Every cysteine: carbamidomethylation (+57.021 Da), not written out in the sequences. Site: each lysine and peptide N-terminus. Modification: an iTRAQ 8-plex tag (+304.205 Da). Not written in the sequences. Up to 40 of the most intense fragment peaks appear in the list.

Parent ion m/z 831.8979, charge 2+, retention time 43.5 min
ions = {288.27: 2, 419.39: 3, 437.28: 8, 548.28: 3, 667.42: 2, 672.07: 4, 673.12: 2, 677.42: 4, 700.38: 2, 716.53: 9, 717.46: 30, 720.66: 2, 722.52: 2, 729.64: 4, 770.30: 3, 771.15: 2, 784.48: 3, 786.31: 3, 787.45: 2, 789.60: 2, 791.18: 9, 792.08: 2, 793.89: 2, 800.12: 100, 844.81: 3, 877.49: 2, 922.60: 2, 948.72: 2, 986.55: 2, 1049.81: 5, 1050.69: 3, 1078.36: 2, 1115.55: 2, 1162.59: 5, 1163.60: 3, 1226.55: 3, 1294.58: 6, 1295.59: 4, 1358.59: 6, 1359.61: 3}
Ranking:
1. NEESLSM(ox)DYVR (very likely)
Elemental formula: C62[13C]7H111N18[15N]O26S
Calculated monoisotopic mass: 1661.7874 Da
Error: -3.7 ppm
Measured neutral mass: 1661.781 Da
Marked peaks:
- y3, 437.28
- b2, 548.28
- b3, 677.42
- y6, 786.31
- y6+i, 787.45
- b5, 877.49
- y8, 986.55
- y9, 1115.55

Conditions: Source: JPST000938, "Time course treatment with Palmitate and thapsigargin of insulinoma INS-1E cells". This one is from Rattus rattus. The sample: material: INS-1E insulinoma cells; strain: INS-1E. Protein digestion was performed with trypsin. Which instrument and fragmentation? LTQ Orbitrap Velos and CID. Fragment masses are of low resolution, good to about 0.5 m/z.